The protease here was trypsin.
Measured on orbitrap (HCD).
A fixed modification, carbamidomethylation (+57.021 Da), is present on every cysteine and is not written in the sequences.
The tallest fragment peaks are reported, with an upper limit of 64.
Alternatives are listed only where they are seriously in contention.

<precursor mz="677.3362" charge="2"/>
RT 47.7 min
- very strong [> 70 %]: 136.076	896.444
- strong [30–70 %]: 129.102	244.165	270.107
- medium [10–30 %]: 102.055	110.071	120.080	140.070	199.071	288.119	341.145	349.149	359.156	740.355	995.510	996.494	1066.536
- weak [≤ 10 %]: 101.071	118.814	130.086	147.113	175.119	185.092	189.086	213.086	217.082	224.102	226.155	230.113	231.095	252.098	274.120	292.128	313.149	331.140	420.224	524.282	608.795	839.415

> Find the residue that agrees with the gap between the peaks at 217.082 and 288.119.
The match is alanine (A): gap 71.037, residue mass 71.037.

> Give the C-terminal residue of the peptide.
R (arginine).

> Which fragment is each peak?
mz,ion
102.055,a1
120.080,imm(F)
175.119,y1
189.086,a2
199.071,b2-H2O
217.082,b2
230.113,internal-SAA
270.107,b3-H2O
288.119,b3
341.145,b4-H2O
359.156,b4
420.224,y7++
524.282,y4
740.355,y6
839.415,y7
896.444,y8
995.510,y9
1066.536,y10

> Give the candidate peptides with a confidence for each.
ESAAVGVTDTTFR 99%

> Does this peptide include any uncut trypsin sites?
None were missed.